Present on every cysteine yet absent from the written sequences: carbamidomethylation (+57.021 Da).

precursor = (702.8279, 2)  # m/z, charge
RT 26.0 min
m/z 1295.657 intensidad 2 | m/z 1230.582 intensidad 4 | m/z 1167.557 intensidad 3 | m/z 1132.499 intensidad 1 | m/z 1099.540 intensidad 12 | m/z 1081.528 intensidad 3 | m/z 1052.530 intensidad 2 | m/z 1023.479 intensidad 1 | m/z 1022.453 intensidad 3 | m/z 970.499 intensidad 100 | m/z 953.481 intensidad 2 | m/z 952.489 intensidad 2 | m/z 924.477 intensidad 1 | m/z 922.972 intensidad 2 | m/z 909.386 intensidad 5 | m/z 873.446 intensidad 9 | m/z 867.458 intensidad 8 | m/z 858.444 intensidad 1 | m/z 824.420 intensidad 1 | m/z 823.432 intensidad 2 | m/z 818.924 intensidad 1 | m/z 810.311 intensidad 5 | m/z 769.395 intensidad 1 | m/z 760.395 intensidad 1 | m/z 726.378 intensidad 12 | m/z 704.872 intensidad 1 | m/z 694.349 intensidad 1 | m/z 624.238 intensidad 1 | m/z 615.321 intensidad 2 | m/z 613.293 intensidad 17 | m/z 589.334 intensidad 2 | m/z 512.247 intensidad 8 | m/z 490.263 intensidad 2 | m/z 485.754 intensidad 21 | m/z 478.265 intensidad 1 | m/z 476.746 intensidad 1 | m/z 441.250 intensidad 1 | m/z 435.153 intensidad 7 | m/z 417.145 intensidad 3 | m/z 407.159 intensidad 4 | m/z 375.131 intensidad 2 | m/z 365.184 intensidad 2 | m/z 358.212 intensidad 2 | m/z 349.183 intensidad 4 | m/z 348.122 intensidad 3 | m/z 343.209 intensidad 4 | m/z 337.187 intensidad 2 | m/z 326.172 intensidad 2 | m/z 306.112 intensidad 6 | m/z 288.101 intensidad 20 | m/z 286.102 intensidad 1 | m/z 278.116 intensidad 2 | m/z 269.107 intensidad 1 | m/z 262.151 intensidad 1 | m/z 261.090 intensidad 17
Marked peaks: 262.151 (y2 +SR), 349.183 (y3 +S), 512.247 (y4 +Y), 613.293 (y5 +T), 726.378 (y6 +L), 873.446 (y7 +F), 970.499 (y8 +P), 485.754 (y8++), 1099.540 (y9 +E), 1230.582 (y10 +M), 306.112 (b3 +SSM), 435.153 (b4 +E), 952.489 (y8-H2O), 953.481 (y8-NH3), 476.746 (y8-H2O++), 1081.528 (y9-H2O), 288.101 (b3-H2O), 417.145 (b4-H2O), 278.116 (a3), 407.159 (a4), 261.090 (int(ME)), 348.122 (int(SME)), 358.212 (int(PFL))
Sequence: SSMEPFLTYSSR
Conf.: 99%
Elemental formula: C61H93N15O21S
Calculated monoisotopic mass: 1403.6391 Da
Mass error: +1.5 ppm
Matched intensity: 80%
Backbone bonds with an ion: 9 of 11

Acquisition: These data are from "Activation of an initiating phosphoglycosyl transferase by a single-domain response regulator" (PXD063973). The sample analysed here came from Myxococcus xanthus DK 1622. Sample details: strain: DK1622 background; material: cells. The protein sample was treated with trypsin for digestion. Precursors were fragmented using HCD; instrument: Orbitrap Exploris 480.